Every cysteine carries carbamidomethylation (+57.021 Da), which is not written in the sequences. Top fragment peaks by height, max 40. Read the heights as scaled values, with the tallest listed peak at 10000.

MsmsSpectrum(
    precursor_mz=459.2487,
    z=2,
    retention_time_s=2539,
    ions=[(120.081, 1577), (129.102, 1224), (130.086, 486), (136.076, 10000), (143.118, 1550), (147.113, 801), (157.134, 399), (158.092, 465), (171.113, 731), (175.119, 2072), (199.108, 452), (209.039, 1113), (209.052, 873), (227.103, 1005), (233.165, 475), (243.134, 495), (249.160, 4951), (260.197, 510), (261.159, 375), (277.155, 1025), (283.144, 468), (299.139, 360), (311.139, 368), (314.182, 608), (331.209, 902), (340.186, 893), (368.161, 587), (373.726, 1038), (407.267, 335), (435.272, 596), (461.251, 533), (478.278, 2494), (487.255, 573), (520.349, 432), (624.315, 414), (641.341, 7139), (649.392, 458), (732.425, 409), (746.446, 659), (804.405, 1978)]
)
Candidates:
1. LYYFGVR (confidence 99%)
Formula: C46H64N10O10; Calculated monoisotopic mass: 916.4807 Da; Mass error: +2.4 ppm; Bond coverage: 5 of 6; Precursor neutral mass: 916.483 Da; Order not fixed by the main ion series: G5-V6
Peak labels:
136.076  imm Y
641.341  y(5)
249.160  a(2)
478.278  y(4)
175.119  y(1)
804.405  y(6)
120.081  imm F
277.155  b(2)
331.209  y(3)
314.182  y(3)-NH3
368.161  YFG internal
461.251  y(4)-NH3
283.144  YF-CO internal
158.092  y(1)-NH3
624.315  y(5)-NH3
311.139  YF internal

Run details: Source species: Macrostomum lignano. Conditions of this sample: strain: DV1; material: tail tissue; extract: deglycosylated. The protein sample was treated with trypsin for digestion. How were the spectra acquired? On Q Exactive, using HCD.